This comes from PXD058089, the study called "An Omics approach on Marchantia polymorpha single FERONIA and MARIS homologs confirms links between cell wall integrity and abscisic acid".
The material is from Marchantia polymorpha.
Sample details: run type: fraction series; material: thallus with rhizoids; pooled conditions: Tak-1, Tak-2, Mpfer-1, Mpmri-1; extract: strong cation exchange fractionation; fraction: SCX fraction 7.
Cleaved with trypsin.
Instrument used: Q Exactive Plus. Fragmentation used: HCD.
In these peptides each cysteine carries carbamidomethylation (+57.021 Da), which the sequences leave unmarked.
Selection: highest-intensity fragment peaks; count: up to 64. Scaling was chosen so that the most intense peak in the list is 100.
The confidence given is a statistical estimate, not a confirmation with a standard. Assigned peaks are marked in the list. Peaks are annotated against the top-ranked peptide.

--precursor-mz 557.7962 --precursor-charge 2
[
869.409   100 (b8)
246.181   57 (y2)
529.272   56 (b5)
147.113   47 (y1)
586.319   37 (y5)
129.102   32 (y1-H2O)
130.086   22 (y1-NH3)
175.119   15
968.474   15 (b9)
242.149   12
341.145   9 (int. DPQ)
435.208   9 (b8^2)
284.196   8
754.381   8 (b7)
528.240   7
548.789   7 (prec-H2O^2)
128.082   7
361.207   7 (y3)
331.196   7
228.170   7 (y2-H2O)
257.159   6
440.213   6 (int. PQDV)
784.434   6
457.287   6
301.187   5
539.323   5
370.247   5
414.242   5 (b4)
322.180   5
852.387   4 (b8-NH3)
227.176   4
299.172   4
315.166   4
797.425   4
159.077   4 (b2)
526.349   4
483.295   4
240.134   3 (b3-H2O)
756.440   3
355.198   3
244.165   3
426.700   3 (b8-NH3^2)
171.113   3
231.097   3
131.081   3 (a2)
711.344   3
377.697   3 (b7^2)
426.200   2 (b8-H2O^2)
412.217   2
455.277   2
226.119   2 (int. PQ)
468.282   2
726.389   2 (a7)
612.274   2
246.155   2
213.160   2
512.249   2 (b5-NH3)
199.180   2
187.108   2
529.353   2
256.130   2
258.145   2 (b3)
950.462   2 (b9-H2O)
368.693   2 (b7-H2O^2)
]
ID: GTVRDPQDVK
Assignment confidence: very strong, 99%
Share of listed intensity explained: 74%
Measured neutral mass: 1113.578 Da